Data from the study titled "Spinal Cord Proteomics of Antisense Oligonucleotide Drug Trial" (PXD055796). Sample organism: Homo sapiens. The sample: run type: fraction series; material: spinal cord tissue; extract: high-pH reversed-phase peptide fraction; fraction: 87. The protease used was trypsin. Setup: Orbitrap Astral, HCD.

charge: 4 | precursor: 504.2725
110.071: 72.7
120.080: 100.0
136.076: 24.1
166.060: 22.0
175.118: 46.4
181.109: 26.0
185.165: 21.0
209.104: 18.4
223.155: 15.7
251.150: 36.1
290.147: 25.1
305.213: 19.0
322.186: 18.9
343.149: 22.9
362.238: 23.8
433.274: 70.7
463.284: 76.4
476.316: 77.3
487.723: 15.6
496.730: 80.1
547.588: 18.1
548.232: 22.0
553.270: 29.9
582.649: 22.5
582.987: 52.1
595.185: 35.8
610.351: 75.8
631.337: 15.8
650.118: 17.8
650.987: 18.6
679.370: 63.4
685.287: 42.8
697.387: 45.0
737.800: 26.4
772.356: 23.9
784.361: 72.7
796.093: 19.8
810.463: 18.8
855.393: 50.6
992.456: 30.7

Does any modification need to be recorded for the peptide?
Yep: a TMTpro tag on the N-terminus.

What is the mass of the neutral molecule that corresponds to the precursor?
2013.061 Da, from (m/z − 1.00728) × 4.

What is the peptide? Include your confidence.
(tmtpro)-GTFSLVIHAVHEEDR (confident)

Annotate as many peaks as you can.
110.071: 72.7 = immonium H
120.080: 100.0 = immonium F
136.076: 24.1 = ?
166.060: 22.0 = ?
175.118: 46.4 = y1
181.109: 26.0 = internal HA-CO
185.165: 21.0 = ?
209.104: 18.4 = internal HA
223.155: 15.7 = internal IH-CO
251.150: 36.1 = internal IH
290.147: 25.1 = y2
305.213: 19.0 = tag ion
322.186: 18.9 = internal IHA
343.149: 22.9 = y5++
362.238: 23.8 = b1
433.274: 70.7 = ?
463.284: 76.4 = b2
476.316: 77.3 = ?
487.723: 15.6 = y8-H2O++
496.730: 80.1 = y8++
547.588: 18.1 = ?
548.232: 22.0 = y4
553.270: 29.9 = y9++
582.649: 22.5 = ?
582.987: 52.1 = ?
595.185: 35.8 = ?
610.351: 75.8 = b3
631.337: 15.8 = ?
650.118: 17.8 = ?
650.987: 18.6 = ?
679.370: 63.4 = b4-H2O
685.287: 42.8 = y5
697.387: 45.0 = b4
737.800: 26.4 = ?
772.356: 23.9 = ?
784.361: 72.7 = y6
796.093: 19.8 = ?
810.463: 18.8 = b5
855.393: 50.6 = y7
992.456: 30.7 = y8

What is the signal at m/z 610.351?
That peak, m/z 610.351, is b3: the first 3 residues (GTF), charge 1+.

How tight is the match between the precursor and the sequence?
The error is +0.2 ppm, given a calculated m/z of 504.2724.